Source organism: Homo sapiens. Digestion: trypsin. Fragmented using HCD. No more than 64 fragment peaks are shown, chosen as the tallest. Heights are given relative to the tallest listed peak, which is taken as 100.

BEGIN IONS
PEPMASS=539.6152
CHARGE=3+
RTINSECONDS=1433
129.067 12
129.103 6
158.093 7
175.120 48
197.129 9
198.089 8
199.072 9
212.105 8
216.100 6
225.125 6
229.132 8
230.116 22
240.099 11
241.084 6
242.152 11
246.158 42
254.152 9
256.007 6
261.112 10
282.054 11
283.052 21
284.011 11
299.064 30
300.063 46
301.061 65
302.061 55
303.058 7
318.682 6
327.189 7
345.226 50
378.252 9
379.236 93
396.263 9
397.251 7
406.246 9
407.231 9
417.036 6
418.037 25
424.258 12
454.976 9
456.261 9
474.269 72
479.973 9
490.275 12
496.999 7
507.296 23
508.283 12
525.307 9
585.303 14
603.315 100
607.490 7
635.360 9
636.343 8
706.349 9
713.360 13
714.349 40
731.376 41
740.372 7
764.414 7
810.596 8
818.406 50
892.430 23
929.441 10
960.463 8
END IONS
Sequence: QLTVTQQSQEEVAR
ID confidence: secure
Modified residues: none | Chemical formula: C66H113N21O26 | Calculated monoisotopic mass: 1615.8166 Da | Precursor mass error: +4.5 ppm | Intensity explained: 47% | Organism: Homo sapiens | Residues whose order the peaks leave open: Q1-L2, T3-Q7
Peaks accounted for: 158.093: y1-17, 175.120: y1, 198.089: internal QS-18, 212.105: internal TQ-18, 216.100: internal QS, 225.125: b2-17, 229.132: y2-17, 230.116: internal TQ, 242.152: b2, 246.158: y2, 345.226: y3, 424.258: b4-18, 456.261: y4-18, 474.269: y4, 525.307: b5-18, 585.303: y5-18, 603.315: y5, 713.360: y6-18, 714.349: y6-17, 731.376: y6, 818.406: y7, 929.441: y8-17